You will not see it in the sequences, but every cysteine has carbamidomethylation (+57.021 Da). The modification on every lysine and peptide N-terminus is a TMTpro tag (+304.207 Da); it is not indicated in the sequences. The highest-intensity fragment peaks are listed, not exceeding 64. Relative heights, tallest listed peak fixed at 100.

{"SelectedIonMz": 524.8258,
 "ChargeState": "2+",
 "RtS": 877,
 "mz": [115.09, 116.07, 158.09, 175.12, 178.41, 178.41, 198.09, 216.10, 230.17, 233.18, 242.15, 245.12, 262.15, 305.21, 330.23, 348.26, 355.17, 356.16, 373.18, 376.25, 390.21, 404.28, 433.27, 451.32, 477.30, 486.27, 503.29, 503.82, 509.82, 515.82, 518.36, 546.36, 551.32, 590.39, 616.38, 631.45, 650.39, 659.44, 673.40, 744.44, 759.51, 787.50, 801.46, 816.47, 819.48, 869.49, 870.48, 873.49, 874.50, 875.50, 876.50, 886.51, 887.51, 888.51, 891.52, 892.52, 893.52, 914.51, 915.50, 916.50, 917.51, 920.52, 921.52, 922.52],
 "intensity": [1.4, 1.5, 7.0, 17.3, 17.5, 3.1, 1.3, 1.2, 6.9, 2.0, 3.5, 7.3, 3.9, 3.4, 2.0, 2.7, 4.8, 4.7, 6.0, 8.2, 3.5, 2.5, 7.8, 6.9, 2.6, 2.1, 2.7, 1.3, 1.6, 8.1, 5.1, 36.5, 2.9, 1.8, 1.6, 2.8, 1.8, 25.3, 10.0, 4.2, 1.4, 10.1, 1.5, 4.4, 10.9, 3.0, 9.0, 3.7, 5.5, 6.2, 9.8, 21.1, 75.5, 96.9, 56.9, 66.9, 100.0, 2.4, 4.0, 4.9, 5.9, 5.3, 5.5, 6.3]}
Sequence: AGLIQSR (leaning); alternatively AGLLQSR (doubtful)
The I/L forms fit the peaks equally well.
Observed mass: 1047.637 Da
Peak assignments (best match): 175.12 y1; 262.15 y2; 390.21 y3; 503.29 y4; 616.38 y5; 673.40 y6; 376.25 b1; 433.27 b2; 546.36 b3; 659.44 b4; 787.50 b5; 158.09 y1-NH3; 245.12 y2-NH3; 373.18 y3-NH3; 486.27 y4-NH3; 348.26 a1; 518.36 a3; 631.45 a4; 759.51 a5; 515.82 prec-H2O++; 305.21 cleaved tag

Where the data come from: The sample was sourced from Homo sapiens. Experimental condition: strain: HCT116; material: cell lysate; extract: soluble fraction after 48-58 °C heat gradient; multiplexed treatments: water control, O-acetyl-ADP-ribose, ADP-ribose, nicotinamide, NAD, AMP (1 mM each). Digest: trypsin. The peptide ions were fragmented by HCD; the mass spectrometer was Orbitrap Fusion Lumos.